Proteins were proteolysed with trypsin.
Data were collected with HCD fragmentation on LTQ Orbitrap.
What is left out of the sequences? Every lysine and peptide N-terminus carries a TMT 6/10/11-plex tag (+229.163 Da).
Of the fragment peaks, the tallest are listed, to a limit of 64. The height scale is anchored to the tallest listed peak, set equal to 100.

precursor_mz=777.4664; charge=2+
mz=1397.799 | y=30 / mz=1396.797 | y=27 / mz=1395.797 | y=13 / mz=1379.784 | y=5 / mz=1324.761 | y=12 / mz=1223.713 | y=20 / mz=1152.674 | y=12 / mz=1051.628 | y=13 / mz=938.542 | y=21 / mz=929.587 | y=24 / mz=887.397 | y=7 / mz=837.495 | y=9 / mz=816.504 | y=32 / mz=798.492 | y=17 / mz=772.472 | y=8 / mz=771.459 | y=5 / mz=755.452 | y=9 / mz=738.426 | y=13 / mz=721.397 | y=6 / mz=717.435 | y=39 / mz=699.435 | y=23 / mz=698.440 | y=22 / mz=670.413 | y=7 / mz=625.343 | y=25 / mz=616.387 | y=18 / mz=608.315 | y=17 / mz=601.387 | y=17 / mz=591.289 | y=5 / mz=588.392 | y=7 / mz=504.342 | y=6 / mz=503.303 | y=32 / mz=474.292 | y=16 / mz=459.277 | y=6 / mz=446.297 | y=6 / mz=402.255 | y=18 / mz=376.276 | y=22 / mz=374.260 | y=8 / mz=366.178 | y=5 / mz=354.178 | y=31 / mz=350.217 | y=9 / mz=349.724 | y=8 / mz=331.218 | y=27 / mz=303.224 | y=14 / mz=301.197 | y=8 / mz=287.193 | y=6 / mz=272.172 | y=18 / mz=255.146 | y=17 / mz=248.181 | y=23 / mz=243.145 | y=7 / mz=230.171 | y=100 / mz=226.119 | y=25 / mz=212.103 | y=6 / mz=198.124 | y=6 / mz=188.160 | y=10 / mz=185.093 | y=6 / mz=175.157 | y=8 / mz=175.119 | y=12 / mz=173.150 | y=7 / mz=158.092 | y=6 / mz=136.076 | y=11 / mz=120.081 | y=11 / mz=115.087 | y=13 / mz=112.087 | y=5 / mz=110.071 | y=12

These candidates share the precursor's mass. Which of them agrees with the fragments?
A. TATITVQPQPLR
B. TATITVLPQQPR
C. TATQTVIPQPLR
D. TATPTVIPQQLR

B

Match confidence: 99%
Identified fragments:
- 230.171: whole tag
- 717.435: b5
- 503.303: b3
- 816.504: b6
- 354.178: int. PQQ
- 331.218: b1
- 625.343: y5
- 226.119: int. PQ
- 929.587: b7
- 938.542: y8
- 1223.713: y11
- 402.255: b2
- 272.172: y2
- 616.387: b4
- 608.315: y5-NH3
- 798.492: b6-H2O
- 255.146: y2-NH3
- 303.224: a1
- 1051.628: y9
- 738.426: y6
- 175.119: y1
- 1152.674: y10
- 837.495: y7
- 374.260: a2
- 588.392: a4
- 158.092: y1-NH3
- 721.397: y6-NH3
- 198.124: int. PQ-CO
- 112.087: imm(R-NH3)
Probable co-eluting peptide: PFPVTTQGSQQTQPPQK [z=3] - y1 376.276, b2 474.292, y3 601.387, b4 670.413, y4 698.440, b5 771.459